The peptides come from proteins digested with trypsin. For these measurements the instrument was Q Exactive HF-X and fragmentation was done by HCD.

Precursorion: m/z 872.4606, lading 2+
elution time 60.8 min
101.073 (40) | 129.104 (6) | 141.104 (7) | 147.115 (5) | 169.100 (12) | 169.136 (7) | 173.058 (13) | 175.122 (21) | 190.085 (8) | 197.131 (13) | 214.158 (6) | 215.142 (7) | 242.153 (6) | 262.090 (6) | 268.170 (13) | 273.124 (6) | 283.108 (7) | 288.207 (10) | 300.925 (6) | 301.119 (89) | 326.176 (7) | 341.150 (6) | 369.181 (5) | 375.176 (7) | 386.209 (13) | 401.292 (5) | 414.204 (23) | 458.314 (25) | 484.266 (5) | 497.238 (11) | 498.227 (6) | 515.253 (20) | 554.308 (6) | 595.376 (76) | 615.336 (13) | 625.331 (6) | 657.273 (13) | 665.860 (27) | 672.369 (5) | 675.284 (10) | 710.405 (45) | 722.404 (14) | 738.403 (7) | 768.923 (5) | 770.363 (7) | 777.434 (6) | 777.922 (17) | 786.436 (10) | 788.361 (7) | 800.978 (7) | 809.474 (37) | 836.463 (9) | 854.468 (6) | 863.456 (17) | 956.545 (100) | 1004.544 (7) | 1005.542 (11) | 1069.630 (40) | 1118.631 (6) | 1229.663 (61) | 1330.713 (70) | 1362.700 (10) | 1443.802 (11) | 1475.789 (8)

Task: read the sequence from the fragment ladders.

The neutral mass is 1742.907 Da for the 2+ precursor at m/z 872.4606.

y ladder, starting at 19.018 for water plus a proton, read from the C-terminus:
y1 175.122: +156.104 = R
y2 288.207: +113.085 = L/I
y3 401.292: +113.085 = L/I
y4 458.314: +57.022 = G
y5 595.376: +137.062 = H
y6 710.405: +115.029 = D
y7 809.474: +99.069 = V
y8 956.545: +147.071 = F
y9 1069.630: +113.085 = L/I
y10 1229.663: +160.033 = C(+57.02)
y11 1330.713: +101.050 = T
y12 1443.802: +113.089 = L/I
From the final y ion to the whole peptide (MH+): 300.11 = a gap, perhaps H + Y, or N + W

The b ions, taken from the N-terminus, build up from a proton (1.007):
b2 173.058: +172.051 = a gap, perhaps D + G
b3 301.119: +128.061 = Q
b4 414.204: +113.085 = L/I
b5 515.253: +101.049 = T
b6 675.284: +160.031 = C(+57.02)

Partial sequence: [gap 172.051]QLTC(cam)LFVDHGLLR. I and L are not distinguished.

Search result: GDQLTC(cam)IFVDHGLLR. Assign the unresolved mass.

GD weighs 172.048, for the gap of 172.051.
The whole peptide comes to 1742.877 Da, against 1742.907 measured.

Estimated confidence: almost certain
Ion assignments:
ion	m/z
y8	956.545
b3	301.119
y5	595.376
y11	1330.713
y10	1229.663
y6	710.405
y9	1069.630
imm(Q)	101.073
y7	809.474
y11^2+	665.860
y4	458.314
b4	414.204
y1	175.122
b5	515.253
y13-NH3^2+	777.922
p-H2O^2+	863.456
y12^2+	722.404
b2	173.058
internal LT-H2O	197.131
b6-H2O	657.273
y10^2+	615.336
a4	386.209
y12	1443.802
b5-H2O	497.238
b6	675.284
y2	288.207
y13^2+	786.436
b7-H2O	770.363
internal LT	215.142
internal LTC(cam)	375.176
b3-H2O	283.108
internal TC(cam)	262.090
a3	273.124
internal QL	242.153
b5-NH3	498.227
y13-H2O^2+	777.434
internal QL-CO	214.158
y3	401.292